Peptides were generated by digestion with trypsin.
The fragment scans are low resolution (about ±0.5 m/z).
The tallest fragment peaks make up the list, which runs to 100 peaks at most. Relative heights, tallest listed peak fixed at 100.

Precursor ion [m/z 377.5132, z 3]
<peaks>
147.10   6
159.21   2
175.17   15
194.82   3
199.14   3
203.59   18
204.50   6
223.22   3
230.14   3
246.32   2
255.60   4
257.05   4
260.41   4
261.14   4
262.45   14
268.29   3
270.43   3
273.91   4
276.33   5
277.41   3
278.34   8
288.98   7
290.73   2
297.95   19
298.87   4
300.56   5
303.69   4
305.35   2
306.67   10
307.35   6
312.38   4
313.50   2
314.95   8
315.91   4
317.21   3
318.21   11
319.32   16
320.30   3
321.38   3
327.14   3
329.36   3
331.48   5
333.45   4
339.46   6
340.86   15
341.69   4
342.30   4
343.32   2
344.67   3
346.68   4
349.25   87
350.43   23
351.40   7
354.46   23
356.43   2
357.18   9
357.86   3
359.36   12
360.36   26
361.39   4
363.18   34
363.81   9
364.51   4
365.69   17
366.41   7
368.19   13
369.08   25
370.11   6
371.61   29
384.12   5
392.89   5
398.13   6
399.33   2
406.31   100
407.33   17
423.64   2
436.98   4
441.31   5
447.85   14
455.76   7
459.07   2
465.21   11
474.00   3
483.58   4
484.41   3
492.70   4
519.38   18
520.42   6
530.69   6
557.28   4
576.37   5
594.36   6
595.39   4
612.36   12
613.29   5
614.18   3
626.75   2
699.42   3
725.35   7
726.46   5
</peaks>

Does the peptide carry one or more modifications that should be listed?
No, there is none to report.

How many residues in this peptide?
11 residues in total.

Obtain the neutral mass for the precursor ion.
The calculation (m/z − 1.00728) × 3 returns 1129.518 Da.

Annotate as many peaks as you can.
175.17 = a2, 278.34 = b5 2+, 297.95 = b6-H2O 2+, 306.67 = b6 2+, 319.32 = y3, 354.46 = b7-H2O 2+, 363.18 = b7 2+, 371.61 = precursor-H2O 3+, 406.31 = y4, 407.33 = y4 isotope, 465.21 = y9 2+, 519.38 = y5, 520.42 = y5 isotope, 576.37 = y6, 612.36 = b6, 613.29 = b6 isotope, 725.35 = b7

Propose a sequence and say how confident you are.
AMHNTGISGDK
Match confidence: confident
Close rivals: none found

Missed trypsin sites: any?
Zero missed sites.

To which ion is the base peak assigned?
What appears at m/z 406.31 is y4, namely the last 4 residues (SGDK), charge 1+.

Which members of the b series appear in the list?
b5, b6 and b7.

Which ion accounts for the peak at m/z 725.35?
Ion: b7. m/z: 725.35. Corresponds to the first 7 residues (AMHNTGI), charge 1+.